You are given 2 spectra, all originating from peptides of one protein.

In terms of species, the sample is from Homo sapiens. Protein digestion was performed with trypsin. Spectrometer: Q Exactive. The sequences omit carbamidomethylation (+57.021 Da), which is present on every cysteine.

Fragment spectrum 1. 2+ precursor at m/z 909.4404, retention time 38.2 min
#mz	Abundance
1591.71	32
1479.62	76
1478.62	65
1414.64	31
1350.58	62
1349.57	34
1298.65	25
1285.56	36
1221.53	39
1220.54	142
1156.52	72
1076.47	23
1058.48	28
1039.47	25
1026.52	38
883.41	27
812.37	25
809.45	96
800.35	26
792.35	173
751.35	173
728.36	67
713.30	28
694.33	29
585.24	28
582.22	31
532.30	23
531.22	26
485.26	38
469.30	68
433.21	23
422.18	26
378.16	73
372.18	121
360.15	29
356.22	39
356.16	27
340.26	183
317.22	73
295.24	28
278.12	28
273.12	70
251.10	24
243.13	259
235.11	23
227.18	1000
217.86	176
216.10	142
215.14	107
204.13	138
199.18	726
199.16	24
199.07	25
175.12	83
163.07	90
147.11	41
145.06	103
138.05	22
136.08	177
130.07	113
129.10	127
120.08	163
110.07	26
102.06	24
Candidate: LLLEEGSFHPLGM[Oxidation]SGAGS
Probability correct: 99%
Assignments:
227.18 → b2
199.18 → a2
243.13 → internal LE
340.26 → b3
792.35 → y9
120.08 → F immonium
1220.54 → y13
216.10 → y3-H2O
372.18 → internal LEE
215.14 → internal LE-CO
145.06 → y2-H2O
163.07 → y2
1479.62 → y15 isotope
378.16 → y5
273.12 → y4-H2O
469.30 → b4
728.36 → y9-CH4SO
1478.62 → y15
356.22 → internal LLE
485.26 → internal LLEE
1026.52 → b9
1349.57 → y14
1591.71 → y16
582.22 → y7
360.15 → y5-H2O
1058.48 → y11-H2O
110.07 → H immonium
102.06 → E immonium
1076.47 → y11
235.11 → internal SF

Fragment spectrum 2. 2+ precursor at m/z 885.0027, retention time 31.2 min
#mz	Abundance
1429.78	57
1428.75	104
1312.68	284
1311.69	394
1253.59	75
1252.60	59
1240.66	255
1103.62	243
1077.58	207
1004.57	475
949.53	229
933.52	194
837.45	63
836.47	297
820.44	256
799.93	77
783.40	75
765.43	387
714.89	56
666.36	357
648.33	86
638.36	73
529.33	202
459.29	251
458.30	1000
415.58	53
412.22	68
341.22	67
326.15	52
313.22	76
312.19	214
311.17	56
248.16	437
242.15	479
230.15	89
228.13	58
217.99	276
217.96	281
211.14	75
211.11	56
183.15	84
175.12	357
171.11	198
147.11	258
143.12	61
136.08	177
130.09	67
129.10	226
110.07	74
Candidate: VAAVSTHVALGAYAPLTK
Probability correct: 99%
Assignments:
458.30 → y4
242.15 → b3
1004.57 → y10
248.16 → y2
1311.69 → b14
765.43 → b8
666.36 → b7
836.47 → b9
147.11 → y1
820.44 → y8
1240.66 → b13
1103.62 → y11
949.53 → b10
129.10 → y1-H2O
312.19 → internal PLT
1077.58 → b12
529.33 → y5
171.11 → b2
933.52 → y9
136.08 → Y immonium
230.15 → y2-H2O
648.33 → b7-H2O
183.15 → internal PL-CO
799.93 → y16 2+
313.22 → a4
211.14 → internal PL
110.07 → H immonium
638.36 → a7
130.09 → y1-NH3
341.22 → b4
143.12 → a2
714.89 → y14 2+
326.15 → internal STH

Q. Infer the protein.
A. Indian hedgehog protein (IHH, Q14623).

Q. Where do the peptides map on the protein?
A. VAAVSTHVALGAYAPLTK (317-334), LLLEEGSFHPLGMSGAGS (394-411).

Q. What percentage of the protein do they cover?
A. The covered part amounts to 36 of 411 residues (9%).